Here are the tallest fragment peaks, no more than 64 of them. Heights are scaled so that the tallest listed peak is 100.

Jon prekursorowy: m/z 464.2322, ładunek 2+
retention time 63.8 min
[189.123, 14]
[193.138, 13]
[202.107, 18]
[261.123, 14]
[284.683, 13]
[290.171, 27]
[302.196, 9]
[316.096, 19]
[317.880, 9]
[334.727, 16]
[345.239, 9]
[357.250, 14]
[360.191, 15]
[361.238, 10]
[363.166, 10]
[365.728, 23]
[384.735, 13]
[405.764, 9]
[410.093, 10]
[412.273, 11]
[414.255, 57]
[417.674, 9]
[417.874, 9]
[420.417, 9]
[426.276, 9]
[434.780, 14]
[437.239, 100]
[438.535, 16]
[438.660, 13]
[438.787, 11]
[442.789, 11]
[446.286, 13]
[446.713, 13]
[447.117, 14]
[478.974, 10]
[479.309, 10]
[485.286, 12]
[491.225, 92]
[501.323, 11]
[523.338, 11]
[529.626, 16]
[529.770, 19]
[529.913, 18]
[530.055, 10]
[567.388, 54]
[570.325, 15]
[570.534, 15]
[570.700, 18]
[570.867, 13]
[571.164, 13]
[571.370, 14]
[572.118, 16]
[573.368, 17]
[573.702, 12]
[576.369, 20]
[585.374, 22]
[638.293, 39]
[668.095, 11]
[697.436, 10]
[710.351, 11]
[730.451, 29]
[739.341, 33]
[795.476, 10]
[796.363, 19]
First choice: AQYQFTGI - confident
Modifications: none; Elemental formula: C43H62N10O13; Share of listed intensity explained: 29%; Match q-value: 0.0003; Protein: ATP synthase F(0) complex subunit k, mitochondrial (ATP5MK, Q96IX5); Protein's organism: Homo sapiens; Precursor neutral mass: 926.450 Da; Residues the ladder does not order: A1-Y3
Ions assigned:
189.123  y2
290.171  y3
437.239  y4
363.166  b3
491.225  b4
638.293  b5
739.341  b6
796.363  b7
710.351  y6-H2O

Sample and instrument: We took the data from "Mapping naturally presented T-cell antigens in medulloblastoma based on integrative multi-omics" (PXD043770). Sample species: Homo sapiens. Experimental condition: material: brain tumor tissue; clinical group: medulloblastoma; extract: HLA class I immunoprecipitation (W6/32). Keep in mind that nobody digested this sample with a protease before measuring it. The mass spectrometer used was Orbitrap Fusion Lumos, with CID as the fragmentation method.